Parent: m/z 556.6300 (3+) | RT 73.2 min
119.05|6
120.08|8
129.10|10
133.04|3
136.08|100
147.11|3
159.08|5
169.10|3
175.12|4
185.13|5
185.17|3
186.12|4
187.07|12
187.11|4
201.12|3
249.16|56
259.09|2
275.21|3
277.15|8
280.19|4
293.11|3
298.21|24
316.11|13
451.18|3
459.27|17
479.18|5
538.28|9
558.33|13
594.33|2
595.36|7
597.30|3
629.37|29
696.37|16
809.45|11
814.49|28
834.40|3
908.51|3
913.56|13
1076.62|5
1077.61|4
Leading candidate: YLGEEYVK[Carbamidomethyl]AVGNLR
Estimated probability: 90%
PTMs: carbamidomethylation on K8; Molecular formula: C75H118N20O23; Monoisotopic mass: 1666.8679 Da; From protein: Serotransferrin (TF, P02787); Location: 669-682; Precursor neutral mass: 1666.868 Da
Peaks accounted for:
119.05|6 (n/a)
120.08|8 (n/a)
129.10|10 (n/a)
133.04|3 (n/a)
136.08|100 (imm(Y))
147.11|3 (n/a)
159.08|5 (GE-28 internal)
169.10|3 (n/a)
175.12|4 (y1)
185.13|5 (n/a)
185.17|3 (n/a)
186.12|4 (n/a)
187.07|12 (GE internal)
187.11|4 (n/a)
201.12|3 (n/a)
249.16|56 (a2)
259.09|2 (EE internal)
275.21|3 (n/a)
277.15|8 (b2)
280.19|4 (n/a)
293.11|3 (EY internal)
298.21|24 (n/a)
316.11|13 (GEE internal)
451.18|3 (n/a)
459.27|17 (y4)
479.18|5 (GEEY internal)
538.28|9 (n/a)
558.33|13 (y5)
594.33|2 (y10-18^2)
595.36|7 (n/a)
597.30|3 (n/a)
629.37|29 (y6)
696.37|16 (y12^2)
809.45|11 (n/a)
814.49|28 (y7)
834.40|3 (n/a)
908.51|3 (n/a)
913.56|13 (y8)
1076.62|5 (y9)
1077.61|4 (n/a)

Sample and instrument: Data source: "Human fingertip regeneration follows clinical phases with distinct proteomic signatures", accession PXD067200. Organism: Homo sapiens. Experimental condition: material: wound fluid; clinical group: fingertip amputation wound; treatment: silicone finger cap. Proteins were subjected to digestion with trypsin. Acquisition was done on Q Exactive HF.